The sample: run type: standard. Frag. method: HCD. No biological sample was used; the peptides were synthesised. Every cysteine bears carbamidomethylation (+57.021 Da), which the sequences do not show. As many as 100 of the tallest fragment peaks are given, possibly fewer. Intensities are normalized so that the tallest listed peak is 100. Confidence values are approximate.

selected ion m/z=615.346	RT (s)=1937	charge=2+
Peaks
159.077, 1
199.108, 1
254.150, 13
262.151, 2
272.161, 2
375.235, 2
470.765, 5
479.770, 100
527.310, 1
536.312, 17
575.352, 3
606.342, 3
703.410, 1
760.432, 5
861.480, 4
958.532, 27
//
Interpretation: ASLPTGQSIISR - almost certain, 99%
Molecular formula: C52H92N16O18; Share of listed intensity explained: 100%; Bonds covered: 8 of 11; Residues whose order the peaks leave open: A1-S2, S8-I9, S11-R12
Peak annotations: b2 159.077, int(PT) 199.108, b3-18 254.150, y2 262.151, b3 272.161, y3 375.235, y9-18^2+ 470.765, y9^2+ 479.770, y10-18^2+ 527.310, y10^2+ 536.312, y5 575.352, precursor-18^2+ 606.342, y6 703.410, y7 760.432, y8 861.480, y9 958.532